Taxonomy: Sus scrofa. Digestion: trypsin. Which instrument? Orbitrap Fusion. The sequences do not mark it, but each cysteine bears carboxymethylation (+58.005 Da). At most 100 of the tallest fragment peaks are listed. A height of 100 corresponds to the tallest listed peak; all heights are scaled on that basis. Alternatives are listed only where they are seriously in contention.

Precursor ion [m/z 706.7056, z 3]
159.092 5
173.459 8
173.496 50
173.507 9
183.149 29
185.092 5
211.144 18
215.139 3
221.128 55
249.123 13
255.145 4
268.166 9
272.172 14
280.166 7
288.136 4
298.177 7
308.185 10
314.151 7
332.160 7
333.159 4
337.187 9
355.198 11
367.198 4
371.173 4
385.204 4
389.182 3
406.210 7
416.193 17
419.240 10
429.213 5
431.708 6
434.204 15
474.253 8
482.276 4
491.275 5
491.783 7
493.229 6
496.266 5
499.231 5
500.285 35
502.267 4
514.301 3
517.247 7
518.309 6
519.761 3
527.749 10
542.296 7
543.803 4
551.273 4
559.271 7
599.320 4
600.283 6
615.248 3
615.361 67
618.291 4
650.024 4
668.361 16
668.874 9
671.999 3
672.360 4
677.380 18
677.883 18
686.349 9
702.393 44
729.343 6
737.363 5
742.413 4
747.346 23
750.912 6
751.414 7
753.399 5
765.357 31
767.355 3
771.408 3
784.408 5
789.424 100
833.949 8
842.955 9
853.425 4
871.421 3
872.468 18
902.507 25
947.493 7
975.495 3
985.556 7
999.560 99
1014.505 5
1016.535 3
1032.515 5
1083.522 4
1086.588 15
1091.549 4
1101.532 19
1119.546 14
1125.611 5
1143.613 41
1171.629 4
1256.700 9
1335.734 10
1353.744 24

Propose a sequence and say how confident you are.
#1 TFGGAPSFPLGSPLSSPVFPR | 99%

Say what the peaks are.
internal PL-CO at 183.15 | internal PS at 185.09 | internal PL at 211.14 | a2 at 221.13 | b2 at 249.12 | y2-NH3 at 255.15 | internal PLG at 268.17 | y2 at 272.17 | internal SPL-H2O at 280.17 | b3-H2O at 288.14 | internal SPL at 298.18 | y5^2 at 308.19 | internal PSF-H2O at 314.15 | internal PSF at 332.16 | internal PLGS at 355.20 | a5 at 406.21 | b5-H2O at 416.19 | y3 at 419.24 | internal PSFP at 429.21 | b5 at 434.20 | y9-H2O^2 at 491.28 | y9^2 at 500.29 | y4 at 518.31 | internal PSFPL at 542.30 | y10^2 at 543.80 | internal PSFPLG at 599.32 | b7-H2O at 600.28 | y5 at 615.36 | b7 at 618.29 | y13-NH3^2 at 668.87 | y13^2 at 677.38 | y13^2 M+1 at 677.88 | y6 at 702.39 | a8 at 737.36 | b8-H2O at 747.35 | y14^2 at 750.91 | y14^2 M+1 at 751.41 | b8 at 765.36 | y7-H2O at 771.41 | y7 at 789.42 | y16-H2O^2 at 833.95 | y16^2 at 842.96 | y8 at 902.51 | a10 at 947.49 | b10 at 975.50 | y9 at 999.56 | b11-H2O at 1014.51 | b11 at 1032.52 | y10 at 1086.59 | a12 at 1091.55 | b12-H2O at 1101.53 | b12 at 1119.55 | y11-H2O at 1125.61 | y11 at 1143.61 | y12 at 1256.70 | y13-H2O at 1335.73 | y13 at 1353.74

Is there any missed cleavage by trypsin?
Missed sites: 0.

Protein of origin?
Desmin (DES, P02540), residues 17 to 37; the same sequence is also encoded elsewhere (other genes: 3).

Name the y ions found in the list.
y2, y3, y4, y5, y6, y7, y8, y9, y10, y11, y12, y13, y14 and y16.